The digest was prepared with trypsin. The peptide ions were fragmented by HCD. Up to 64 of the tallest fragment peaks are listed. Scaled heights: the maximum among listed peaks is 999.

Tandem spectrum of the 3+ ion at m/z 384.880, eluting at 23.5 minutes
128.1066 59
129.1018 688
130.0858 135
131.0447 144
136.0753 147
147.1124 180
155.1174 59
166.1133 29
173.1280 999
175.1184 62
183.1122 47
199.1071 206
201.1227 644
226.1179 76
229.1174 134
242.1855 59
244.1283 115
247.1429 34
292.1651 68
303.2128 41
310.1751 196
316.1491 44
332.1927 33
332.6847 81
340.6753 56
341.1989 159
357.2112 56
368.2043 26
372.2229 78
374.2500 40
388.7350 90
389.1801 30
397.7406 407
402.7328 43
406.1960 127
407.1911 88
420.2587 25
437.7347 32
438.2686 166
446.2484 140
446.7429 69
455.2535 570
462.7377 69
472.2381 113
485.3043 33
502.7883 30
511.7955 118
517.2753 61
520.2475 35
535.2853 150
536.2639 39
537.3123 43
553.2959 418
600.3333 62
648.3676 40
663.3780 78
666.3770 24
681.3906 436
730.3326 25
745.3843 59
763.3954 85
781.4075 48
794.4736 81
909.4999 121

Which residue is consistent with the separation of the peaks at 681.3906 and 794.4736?
Between the peaks lies a gap of 113.0830, matching leucine or isoleucine (L/I), for which the residue mass is 113.0841.

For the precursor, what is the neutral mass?
The value is 1151.618 Da, the product of (m/z − 1.00728) and 3.

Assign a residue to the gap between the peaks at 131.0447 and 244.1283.
A gap of 113.0836 fits leucine or isoleucine (L/I), residue mass 113.0841.

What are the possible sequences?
{"[Carbamyl]-SIDLKDKYK": "99%"}

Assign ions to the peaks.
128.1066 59 ?
129.1018 688 y_1-H2O+
130.0858 135 y_1-NH3+
131.0447 144 b_1+
136.0753 147 imm. Y
147.1124 180 y_1+
155.1174 59 ?
166.1133 29 ?
173.1280 999 ?
175.1184 62 ?
183.1122 47 ?
199.1071 206 ?
201.1227 644 int. ID-CO
226.1179 76 b_2-H2O+
229.1174 134 int. ID
242.1855 59 int. LK
244.1283 115 b_2+
247.1429 34 ?
292.1651 68 y_2-H2O+
303.2128 41 ?
310.1751 196 y_2+
316.1491 44 ?
332.1927 33 y_5-H2O++
332.6847 81 y_5-NH3++
340.6753 56 ?
341.1989 159 y_5++
357.2112 56 int. DLK
368.2043 26 ?
372.2229 78 int. KDK
374.2500 40 ?
388.7350 90 y_6-H2O++
389.1801 30 ?
397.7406 407 y_6++
402.7328 43 ?
406.1960 127 ?
407.1911 88 int. DKY
420.2587 25 y_3-H2O+
437.7347 32 ?
438.2686 166 y_3+
446.2484 140 y_7-H2O++
446.7429 69 y_7-NH3++
455.2535 570 y_7++
462.7377 69 ?
472.2381 113 b_4+
485.3043 33 int. LKDK
502.7883 30 y_8-H2O++
511.7955 118 y_8++
517.2753 61 ?
520.2475 35 ?
535.2853 150 y_4-H2O+
536.2639 39 y_4-NH3+
537.3123 43 ?
553.2959 418 y_4+
600.3333 62 b_5+
648.3676 40 ?
663.3780 78 y_5-H2O+
666.3770 24 ?
681.3906 436 y_5+
730.3326 25 ?
745.3843 59 ?
763.3954 85 ?
781.4075 48 ?
794.4736 81 y_6+
909.4999 121 y_7+

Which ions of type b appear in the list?
b1, b2, b4 and b5.